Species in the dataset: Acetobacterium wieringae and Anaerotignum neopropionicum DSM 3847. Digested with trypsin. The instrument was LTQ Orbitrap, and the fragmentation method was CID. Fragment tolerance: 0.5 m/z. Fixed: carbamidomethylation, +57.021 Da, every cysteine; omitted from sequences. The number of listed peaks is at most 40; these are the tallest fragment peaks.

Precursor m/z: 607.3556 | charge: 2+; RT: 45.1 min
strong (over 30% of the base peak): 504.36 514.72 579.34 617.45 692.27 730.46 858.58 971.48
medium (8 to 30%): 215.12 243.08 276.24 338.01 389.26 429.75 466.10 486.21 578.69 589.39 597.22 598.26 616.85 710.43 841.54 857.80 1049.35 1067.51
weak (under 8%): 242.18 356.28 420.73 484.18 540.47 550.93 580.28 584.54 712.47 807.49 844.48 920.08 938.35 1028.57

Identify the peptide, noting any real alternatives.
1. ELIQLLDLEK	99%

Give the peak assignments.
m/z 215.12: a2
m/z 243.08: b2
m/z 276.24: y2
m/z 356.28: b3
m/z 389.26: y3
m/z 420.73: y7-H2O 2+
m/z 429.75: y7 2+
m/z 466.10: b4-H2O
m/z 484.18: b4
m/z 486.21: y4-H2O or y8 2+
m/z 504.36: y4
m/z 579.34: b5-H2O
m/z 597.22: b5
m/z 598.26: parent-H2O 2+
m/z 617.45: y5
m/z 710.43: b6
m/z 712.47: y6-H2O
m/z 730.46: y6
m/z 807.49: b7-H2O
m/z 841.54: y7-NH3
m/z 858.58: y7
m/z 938.35: b8
m/z 971.48: y8
m/z 1067.51: b9

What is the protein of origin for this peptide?
Magnesium transport protein CorA (corA_2, A0A1F2PGE8, Acetobacterium wieringae), residues 168 to 177.

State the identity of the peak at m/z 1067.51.
The ion observed at m/z 1067.51 is b9. It represents the first 9 residues (ELIQLLDLE), charge 1+.

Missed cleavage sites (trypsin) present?
The peptide contains none.